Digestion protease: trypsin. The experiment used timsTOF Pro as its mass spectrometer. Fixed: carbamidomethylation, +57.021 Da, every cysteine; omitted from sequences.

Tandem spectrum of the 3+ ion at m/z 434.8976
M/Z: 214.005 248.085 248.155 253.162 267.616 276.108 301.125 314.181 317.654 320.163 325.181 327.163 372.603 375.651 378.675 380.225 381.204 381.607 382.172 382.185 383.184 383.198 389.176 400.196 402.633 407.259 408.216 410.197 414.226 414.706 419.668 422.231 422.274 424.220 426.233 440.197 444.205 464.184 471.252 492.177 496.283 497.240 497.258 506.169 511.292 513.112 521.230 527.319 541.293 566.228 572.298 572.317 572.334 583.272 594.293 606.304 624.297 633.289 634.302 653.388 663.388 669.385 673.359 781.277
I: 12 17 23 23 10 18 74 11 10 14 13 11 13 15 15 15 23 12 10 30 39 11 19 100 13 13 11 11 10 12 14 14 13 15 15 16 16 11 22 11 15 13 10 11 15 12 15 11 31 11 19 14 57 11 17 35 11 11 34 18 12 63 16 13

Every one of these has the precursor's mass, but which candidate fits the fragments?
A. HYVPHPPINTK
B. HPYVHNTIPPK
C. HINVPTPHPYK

A fits best. b and y ions matched: 8 for A, 4 for B and 1 for C.

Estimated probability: 99%
Peak annotations: y2 (248.155), b2 (301.125), b5++ (317.654), int PIN (325.181), b3-H2O (382.185), b3 (400.196), b7++ (414.706), int PINT (426.233), b8++ (471.252), b4 (497.240), y5 (572.334), a5 (606.304), b5 (634.302), y6 (669.385)